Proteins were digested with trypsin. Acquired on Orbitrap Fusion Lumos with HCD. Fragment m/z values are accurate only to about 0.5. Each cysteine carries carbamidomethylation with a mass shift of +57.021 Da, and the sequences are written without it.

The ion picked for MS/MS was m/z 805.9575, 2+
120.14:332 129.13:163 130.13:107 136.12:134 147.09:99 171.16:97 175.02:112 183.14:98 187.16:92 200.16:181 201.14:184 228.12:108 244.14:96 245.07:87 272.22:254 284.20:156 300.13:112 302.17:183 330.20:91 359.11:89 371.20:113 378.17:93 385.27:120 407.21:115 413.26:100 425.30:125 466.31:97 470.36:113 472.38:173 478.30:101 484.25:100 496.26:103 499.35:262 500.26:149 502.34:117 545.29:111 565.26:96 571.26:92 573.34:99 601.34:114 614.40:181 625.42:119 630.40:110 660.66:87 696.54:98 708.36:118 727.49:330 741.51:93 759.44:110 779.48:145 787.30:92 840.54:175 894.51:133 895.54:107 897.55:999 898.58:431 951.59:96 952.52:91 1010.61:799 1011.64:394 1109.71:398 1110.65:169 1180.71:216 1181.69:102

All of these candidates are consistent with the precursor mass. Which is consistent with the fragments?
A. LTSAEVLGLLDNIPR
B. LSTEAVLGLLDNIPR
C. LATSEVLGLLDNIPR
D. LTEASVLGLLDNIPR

Answer: B, LSTEAVLGLLDNIPR. The matched b and y ions number 13 for A, 15 for B, 12 for C and 12 for D.

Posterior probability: 99%
Peaks accounted for:
* 175.02 = y1
* 272.22 = y2
* 385.27 = y3
* 499.35 = y4
* 614.40 = y5
* 727.49 = y6
* 840.54 = y7
* 897.55 = y8
* 1010.61 = y9
* 1109.71 = y10
* 1180.71 = y11
* 201.14 = b2
* 302.17 = b3
* 502.34 = b5
* 601.34 = b6
* 183.14 = b2-H2O
* 284.20 = b3-H2O
* 413.26 = b4-H2O
* 484.25 = b5-H2O
* 573.34 = a6
* 898.58 = y8 iso1
* 1011.64 = y9 iso1
* 1110.65 = y10 iso1
* 1181.69 = y11 iso1